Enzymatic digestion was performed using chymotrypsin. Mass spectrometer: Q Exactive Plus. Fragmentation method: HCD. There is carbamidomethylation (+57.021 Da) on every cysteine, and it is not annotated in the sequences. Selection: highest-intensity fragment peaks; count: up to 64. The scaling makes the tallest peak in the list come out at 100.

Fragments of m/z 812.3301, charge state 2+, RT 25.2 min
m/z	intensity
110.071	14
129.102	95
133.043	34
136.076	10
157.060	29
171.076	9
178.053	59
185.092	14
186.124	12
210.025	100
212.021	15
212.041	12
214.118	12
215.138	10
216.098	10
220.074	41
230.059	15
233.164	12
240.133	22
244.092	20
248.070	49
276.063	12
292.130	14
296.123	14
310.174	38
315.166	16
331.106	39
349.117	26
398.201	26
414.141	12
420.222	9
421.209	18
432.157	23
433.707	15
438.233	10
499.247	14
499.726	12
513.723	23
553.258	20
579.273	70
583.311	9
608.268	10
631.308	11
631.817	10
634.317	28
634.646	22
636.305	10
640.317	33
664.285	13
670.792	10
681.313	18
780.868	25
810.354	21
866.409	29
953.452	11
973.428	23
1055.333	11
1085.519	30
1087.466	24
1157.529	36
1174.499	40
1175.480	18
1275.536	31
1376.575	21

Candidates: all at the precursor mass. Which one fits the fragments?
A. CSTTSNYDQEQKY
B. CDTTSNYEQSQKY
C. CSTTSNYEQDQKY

The answer is C.

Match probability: 99%
Explained peaks: 310.17 [y2] | 438.23 [y3] | 553.26 [y4] | 681.31 [y5] | 810.35 [y6] | 973.43 [y7] | 1087.47 [y8] | 1174.50 [y9] | 1275.54 [y10] | 1376.58 [y11] | 248.07 [b2] | 349.12 [b3] | 420.22 [y3-H2O] | 421.21 [y3-NH3] | 664.29 [y5-NH3] | 230.06 [b2-H2O] | 331.11 [b3-H2O] | 432.16 [b4-H2O] | 133.04 [a1] | 220.07 [a2] | 136.08 [Imm-Y]